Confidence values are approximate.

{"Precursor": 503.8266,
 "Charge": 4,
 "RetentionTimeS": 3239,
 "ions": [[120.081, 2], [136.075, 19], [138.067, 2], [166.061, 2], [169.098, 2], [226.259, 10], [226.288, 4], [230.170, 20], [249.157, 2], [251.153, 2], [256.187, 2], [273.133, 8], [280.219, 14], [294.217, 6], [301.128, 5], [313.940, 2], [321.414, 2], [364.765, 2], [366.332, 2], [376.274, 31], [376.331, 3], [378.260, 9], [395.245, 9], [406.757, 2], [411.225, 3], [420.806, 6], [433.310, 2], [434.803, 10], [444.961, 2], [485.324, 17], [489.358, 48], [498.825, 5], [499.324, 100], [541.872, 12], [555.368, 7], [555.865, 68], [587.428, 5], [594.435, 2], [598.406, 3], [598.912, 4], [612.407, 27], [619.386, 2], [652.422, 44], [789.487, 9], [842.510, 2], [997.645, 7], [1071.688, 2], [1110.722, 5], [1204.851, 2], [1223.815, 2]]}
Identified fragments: immonium Y at 136.075, internal PA at 169.098, tag ion at 230.170, internal HY-CO at 273.133, b1(2+) at 294.217, internal HY at 301.128, y1 at 376.274, b3(2+) at 378.260, y4(2+) at 395.245, internal PALE at 411.225, b4(2+) at 434.803, y2 at 489.358, b5(2+) at 499.324, b6(2+) at 555.865, b1 at 587.428, b7(2+) at 612.407, y3 at 652.422, y4 at 789.487, b5 at 997.645, b6 at 1110.722, b7 at 1223.815
Proposed sequence: [TMT6plex]-K[TMT6plex]PALELLHYLK[TMT6plex]
Conf.: confident, 99%
Formula: C88[13C]12H165N18[15N]3O21; Error: -1.5 ppm; Share of listed intensity explained: 79%; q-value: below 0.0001; Stretches of unproven order: P2-A3

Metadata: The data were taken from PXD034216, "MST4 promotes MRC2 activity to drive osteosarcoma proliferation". The biological material was derived from Homo sapiens. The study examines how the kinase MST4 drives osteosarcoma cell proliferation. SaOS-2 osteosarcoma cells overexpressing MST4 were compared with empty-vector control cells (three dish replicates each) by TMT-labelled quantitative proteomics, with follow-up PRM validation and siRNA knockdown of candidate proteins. Recorded for this sample: strain: SaOS-2; material: osteosarcoma cells; tmt mix: MST4 overexpression and empty vector control, three replicates each. The sample was digested using trypsin. Peptides were fragmented with HCD and the spectra were recorded on Orbitrap Fusion.